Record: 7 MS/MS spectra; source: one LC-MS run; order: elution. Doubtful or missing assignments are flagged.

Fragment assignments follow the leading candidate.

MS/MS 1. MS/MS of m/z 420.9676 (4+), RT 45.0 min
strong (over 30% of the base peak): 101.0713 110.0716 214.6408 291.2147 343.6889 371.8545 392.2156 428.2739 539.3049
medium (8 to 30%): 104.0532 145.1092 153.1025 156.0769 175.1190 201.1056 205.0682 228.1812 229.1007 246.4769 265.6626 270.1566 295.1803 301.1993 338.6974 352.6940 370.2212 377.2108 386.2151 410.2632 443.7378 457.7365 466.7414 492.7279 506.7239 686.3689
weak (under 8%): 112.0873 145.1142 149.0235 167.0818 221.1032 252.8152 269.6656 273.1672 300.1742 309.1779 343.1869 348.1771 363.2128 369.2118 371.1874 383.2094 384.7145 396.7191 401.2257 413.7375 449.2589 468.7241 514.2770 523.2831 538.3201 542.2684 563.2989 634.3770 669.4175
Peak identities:
291.2147: y_1 +K[iTRAQ4plex]
428.2739: y_2 +H
214.6408: y_2++
669.4175: y_4 +LQ
449.2589: y_6++ +PM
273.1672: b_1 +[iTRAQ4plex]-Q
265.6626: b_3++ +TR
309.1779: b_4++ +S
506.7239: b_7++ +S[Phospho]PM
410.2632: y_2-H2O
538.3201: y_3-H2O
539.3049: y_3-NH3
270.1566: y_3-NH3++
300.1742: b_4-H2O++
686.3689: b_5-H3PO4
343.6889: b_5-H3PO4++
392.2156: b_6-H3PO4++
457.7365: b_7-H3PO4++
514.2770: b_8-H3PO4++
201.1056: PM-CO internal
229.1007: PM internal
101.0713: imm. Q
104.0532: imm. M
110.0716: imm. H
112.0873: imm. R-NH3
145.1092: tag ion
Rank 1: [iTRAQ4plex]-QTRSS[Phospho]PMLQHK[iTRAQ4plex] (0.85) / [iTRAQ4plex]-QTRS[Phospho]SPMLQHK[iTRAQ4plex] (0.10)
Same sequence; the site is what is uncertain.
Theoretical neutral mass: 1679.8422 Da
Share of listed intensity explained: 65%
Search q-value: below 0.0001
Species: Mus musculus
Neutral mass: 1679.841 Da
Order taken from the database: T2-R3, P6-M7, L8-Q9

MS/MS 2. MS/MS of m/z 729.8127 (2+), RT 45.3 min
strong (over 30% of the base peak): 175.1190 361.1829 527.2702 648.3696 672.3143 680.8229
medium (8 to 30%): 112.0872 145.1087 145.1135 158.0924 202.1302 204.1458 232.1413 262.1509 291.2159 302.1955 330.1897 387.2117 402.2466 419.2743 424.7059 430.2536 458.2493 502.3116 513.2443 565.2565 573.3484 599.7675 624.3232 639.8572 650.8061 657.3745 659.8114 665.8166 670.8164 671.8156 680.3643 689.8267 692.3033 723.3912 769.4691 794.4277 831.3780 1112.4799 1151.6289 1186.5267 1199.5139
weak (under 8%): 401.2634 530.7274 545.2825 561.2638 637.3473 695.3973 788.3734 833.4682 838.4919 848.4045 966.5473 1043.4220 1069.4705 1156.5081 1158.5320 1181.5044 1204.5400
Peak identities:
175.1190: y_1 +R
361.1829: y_3 +GE
561.2638: y_5 +AE
692.3033: y_6 +M
848.4045: y_7 +R
424.7059: y_7++
232.1413: b_1 +[iTRAQ4plex]-S
158.0924: y_1-NH3
831.3780: y_7-NH3
565.2565: y_10-H3PO4++
513.2443: b_4-H3PO4
1186.5267: b_10-H3PO4
204.1458: a_1
680.8229: p-H3PO4++
112.0872: imm. R-NH3
145.1087: tag ion
Rank 1: [iTRAQ4plex]-SPS[Phospho]DRMAEGER (0.98)
Theoretical neutral mass: 1457.6092 Da
Share of listed intensity explained: 36%
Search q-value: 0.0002
Species: Mus musculus
Neutral mass: 1457.611 Da
Order taken from the database: P2-D4, A7-E8, G9-E10

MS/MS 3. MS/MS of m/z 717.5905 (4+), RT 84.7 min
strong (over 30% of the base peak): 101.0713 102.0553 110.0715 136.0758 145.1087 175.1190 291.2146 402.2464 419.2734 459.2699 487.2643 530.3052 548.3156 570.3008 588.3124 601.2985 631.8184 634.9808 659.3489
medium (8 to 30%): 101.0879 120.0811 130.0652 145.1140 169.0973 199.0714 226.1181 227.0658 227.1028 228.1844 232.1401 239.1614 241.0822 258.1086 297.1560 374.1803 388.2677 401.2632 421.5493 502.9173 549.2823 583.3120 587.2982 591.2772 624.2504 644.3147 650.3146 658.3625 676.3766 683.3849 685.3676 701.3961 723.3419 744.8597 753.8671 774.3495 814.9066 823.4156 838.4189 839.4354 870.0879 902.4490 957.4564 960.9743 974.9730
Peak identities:
291.2146: y_1 +K[iTRAQ4plex]
419.2734: y_2 +Q
548.3156: y_3 +E
676.3766: y_4 +Q
839.4354: y_5 +Y
232.1401: b_1 +[iTRAQ4plex]-S
723.3419: b_5
591.2772: b_14+++
401.2632: y_2-H2O
402.2464: y_2-NH3
530.3052: y_3-H2O
658.3625: y_4-H2O
659.3489: y_4-NH3
631.8184: b_10-H3PO4++
226.1181: GPA internal
297.1560: PAQ internal
101.0713: imm. Q
102.0553: imm. E
120.0811: imm. F
136.0758: imm. Y
145.1087: tag ion
Rank 1: [iTRAQ4plex]-SFSQEAS[Phospho]RRSWGPAQEYQEQK[iTRAQ4plex] (0.50) / [iTRAQ4plex]-SFS[Phospho]QEASRRSWGPAQEYQEQK[iTRAQ4plex] (0.30) / [iTRAQ4plex]-SFSQEASRRS[Phospho]WGPAQEYQEQK[iTRAQ4plex] (0.20)
Same sequence; the site is what is uncertain.
Species: Mus musculus
Neutral mass: 2866.333 Da

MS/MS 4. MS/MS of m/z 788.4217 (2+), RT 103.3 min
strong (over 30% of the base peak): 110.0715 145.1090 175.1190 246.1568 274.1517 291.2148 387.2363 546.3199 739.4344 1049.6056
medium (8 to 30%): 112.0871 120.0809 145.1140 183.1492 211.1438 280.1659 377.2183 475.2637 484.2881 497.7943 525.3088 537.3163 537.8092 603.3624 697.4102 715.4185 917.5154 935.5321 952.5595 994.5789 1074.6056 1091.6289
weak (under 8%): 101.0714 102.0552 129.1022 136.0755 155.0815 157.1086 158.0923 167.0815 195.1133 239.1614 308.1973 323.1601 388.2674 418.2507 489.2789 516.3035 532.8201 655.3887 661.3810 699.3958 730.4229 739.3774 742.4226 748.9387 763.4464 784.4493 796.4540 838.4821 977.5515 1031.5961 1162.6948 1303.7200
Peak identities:
175.1190: y_1 +R
418.2507: y_3 +SR
715.4185: y_6 +PSL
274.1517: b_1 +[iTRAQ4plex]-E
387.2363: b_2 +L
484.2881: b_3 +P
157.1086: y_1-H2O
158.0923: y_1-NH3
697.4102: y_6-H2O
784.4493: y_7-H3PO4
994.5789: y_9-H3PO4
497.7943: y_9-H3PO4++
1091.6289: y_10-H3PO4
546.3199: y_10-H3PO4++
763.4464: b_6-H3PO4
246.1568: a_1
739.4344: p-H3PO4++
183.1492: LP-CO internal
195.1133: PP internal
211.1438: LP internal
308.1973: LPP internal
102.0552: imm. E
112.0871: imm. R-NH3
145.1090: tag ion
Rank 1: [iTRAQ4plex]-ELPPLS[Phospho]PSLSRR (0.90) / [iTRAQ4plex]-ELPPLSPS[Phospho]LSRR (0.05)
Same sequence; the site is what is uncertain.
Theoretical neutral mass: 1574.8303 Da
Share of listed intensity explained: 57%
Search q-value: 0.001
Species: Mus musculus
Neutral mass: 1574.829 Da
Order taken from the database: P4-S6, P7-L9, S10-R11

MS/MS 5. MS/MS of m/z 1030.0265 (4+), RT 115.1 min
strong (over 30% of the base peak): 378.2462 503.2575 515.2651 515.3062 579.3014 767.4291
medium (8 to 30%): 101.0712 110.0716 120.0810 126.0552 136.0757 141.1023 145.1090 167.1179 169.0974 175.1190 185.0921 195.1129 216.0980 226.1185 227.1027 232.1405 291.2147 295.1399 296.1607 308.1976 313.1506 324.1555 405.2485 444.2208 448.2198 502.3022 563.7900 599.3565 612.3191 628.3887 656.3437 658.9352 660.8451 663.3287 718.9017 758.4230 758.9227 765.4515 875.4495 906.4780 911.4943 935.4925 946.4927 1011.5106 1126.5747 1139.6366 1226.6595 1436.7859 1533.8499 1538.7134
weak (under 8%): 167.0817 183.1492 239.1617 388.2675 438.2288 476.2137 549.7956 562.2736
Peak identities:
291.2147: y_1 +K[iTRAQ4plex]
378.2462: y_2 +S
515.3062: y_3 +H
628.3887: y_4 +I
765.4515: y_5 +H
1139.6366: y_9
1226.6595: y_10 +S
1436.7859: y_12 +PL
718.9017: y_12++
1533.8499: y_13 +P
767.4291: y_13++
579.3014: b_3 +[iTRAQ4plex]-RYD
875.4495: b_6 +PAQ
438.2288: b_6++
946.4927: b_7 +A
758.4230: y_13-H2O++
758.9227: y_13-NH3++
562.2736: b_3-NH3
515.2651: b_8-H3PO4++
1126.5747: b_9-H3PO4
563.7900: b_9-H3PO4++
612.3191: b_10-H3PO4++
660.8451: b_11-H3PO4++
906.4780: b_16-H3PO4++
141.1023: PA-CO internal
167.0817: PS-H2O internal
167.1179: PP-CO internal
169.0974: PA internal
185.0921: PS internal
195.1129: PP internal
216.0980: SQ internal
226.1185: QP internal
295.1399: PSQ-H2O internal
308.1976: PPL internal
313.1506: PSQ internal
405.2485: PPPL internal
476.2137: PSQY internal
502.3022: PPPPL internal
599.3565: PPPPPL internal
101.0712: imm. Q
110.0716: imm. H
136.0757: imm. Y
145.1090: tag ion
Rank 1: [iTRAQ4plex]-RYDPAQAT[Phospho]PPPPPLPSQYSQPAPPLSSSSLHIHSK[iTRAQ4plex] (0.99)
Theoretical neutral mass: 4116.0714 Da
Share of listed intensity explained: 74%
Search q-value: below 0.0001
Species: Mus musculus
Neutral mass: 4116.077 Da
Order taken from the database: R1-D3, P4-Q6, T8-A22, P24-L25, S27-L30

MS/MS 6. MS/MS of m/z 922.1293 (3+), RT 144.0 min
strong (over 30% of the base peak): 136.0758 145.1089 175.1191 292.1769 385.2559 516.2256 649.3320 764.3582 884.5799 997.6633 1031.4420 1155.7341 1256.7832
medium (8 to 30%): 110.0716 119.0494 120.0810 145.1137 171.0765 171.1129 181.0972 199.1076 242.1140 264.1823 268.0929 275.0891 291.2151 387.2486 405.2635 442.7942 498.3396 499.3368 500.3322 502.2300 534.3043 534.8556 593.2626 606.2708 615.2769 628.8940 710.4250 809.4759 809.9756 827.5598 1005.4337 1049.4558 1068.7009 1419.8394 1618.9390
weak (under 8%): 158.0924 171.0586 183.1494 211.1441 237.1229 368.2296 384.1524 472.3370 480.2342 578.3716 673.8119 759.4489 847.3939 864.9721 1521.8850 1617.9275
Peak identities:
175.1191: y_1 +R
385.2559: y_3 +PI
498.3396: y_4 +I
827.5598: y_6 +GK[iTRAQ4plex]
884.5799: y_7 +G
442.7942: y_7++
997.6633: y_8 +L
499.3368: y_8++
1068.7009: y_9 +A
534.8556: y_9++
1155.7341: y_10 +S
578.3716: y_10++
1256.7832: y_11 +T
628.8940: y_11++
1419.8394: y_12 +Y
710.4250: y_12++
809.4759: y_14++ +PT
292.1769: b_1 +[iTRAQ4plex]-F
405.2635: b_2 +L
534.3043: b_3 +E
649.3320: b_4 +D
764.3582: b_5 +D
158.0924: y_1-NH3
368.2296: y_3-NH3
387.2486: b_2-H2O
847.3939: b_6-H2O
1049.4558: b_8-H3PO4
264.1823: a_1
171.1129: LG internal
181.0972: PT-H2O internal
183.1494: IP-CO internal
199.1076: PT internal
211.1441: IP internal
500.3322: LGGK[iTRAQ4plex] internal
120.0810: imm. F
136.0758: imm. Y
145.1089: tag ion
809.9756: y_14++ isotope
Rank 1: [iTRAQ4plex]-FLEDDTS[Phospho]DPTYTSALGGK[iTRAQ4plex]IPIR (0.65) / [iTRAQ4plex]-FLEDDT[Phospho]SDPTYTSALGGK[iTRAQ4plex]IPIR (0.30)
Same sequence; the site is what is uncertain.
Species: Mus musculus
Neutral mass: 2763.366 Da

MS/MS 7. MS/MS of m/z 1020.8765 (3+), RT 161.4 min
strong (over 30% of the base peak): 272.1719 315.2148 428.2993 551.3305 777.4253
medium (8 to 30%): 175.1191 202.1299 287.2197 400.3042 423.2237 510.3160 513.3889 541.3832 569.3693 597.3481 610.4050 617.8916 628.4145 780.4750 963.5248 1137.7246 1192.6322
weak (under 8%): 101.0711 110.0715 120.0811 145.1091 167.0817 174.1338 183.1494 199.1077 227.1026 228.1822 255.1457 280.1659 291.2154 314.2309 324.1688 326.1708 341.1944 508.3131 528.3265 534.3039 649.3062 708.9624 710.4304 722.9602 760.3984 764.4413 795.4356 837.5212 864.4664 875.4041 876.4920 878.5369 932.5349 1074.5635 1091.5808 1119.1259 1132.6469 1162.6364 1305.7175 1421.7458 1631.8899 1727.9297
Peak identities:
175.1191: y_1 +R
272.1719: y_2 +P
649.3062: y_5 +PLS[Phospho]
875.4041: y_7 +PE
202.1299: b_1 +[iTRAQ4plex]-G
315.2148: b_2 +I
428.2993: b_3 +L
541.3832: b_4 +I
628.4145: b_5 +S
255.1457: y_2-NH3
341.1944: y_3-H3PO4
551.3305: y_5-H3PO4
777.4253: y_7-H3PO4
876.4920: y_8-H3PO4
963.5248: y_9-H3PO4
1091.5808: y_10-H3PO4
1192.6322: y_11-H3PO4
1305.7175: y_12-H3PO4
1727.9297: y_16-H3PO4
864.4664: y_16-H3PO4++
610.4050: b_5-H2O
1137.7246: b_9-H3PO4
569.3693: b_9-H3PO4++
617.8916: b_10-H3PO4++
722.9602: b_12-H3PO4++
780.4750: b_13-H3PO4++
174.1338: a_1
287.2197: a_2
400.3042: a_3
513.3889: a_4
199.1077: PE-CO internal
227.1026: PE internal
326.1708: PID internal
423.2237: PPID internal
528.3265: SPAK[iTRAQ4plex] internal
101.0711: imm. Q
145.1091: tag ion
Rank 1: [iTRAQ4plex]-GILISPAK[iTRAQ4plex]S[Phospho]PPIDLTQSVPEPLS[Phospho]PR (0.98)
Theoretical neutral mass: 3059.5953 Da
Share of listed intensity explained: 82%
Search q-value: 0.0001
Species: Mus musculus
Neutral mass: 3059.608 Da
Order taken from the database: P6-V18, P19-E20, P21-S23

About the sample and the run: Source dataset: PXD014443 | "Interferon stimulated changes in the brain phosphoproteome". Organism: Mus musculus. The sample: material: primary astrocytes; extract: singly phosphorylated peptides; fraction: 2. Enzyme: trypsin. Acquisition was done on Q Exactive.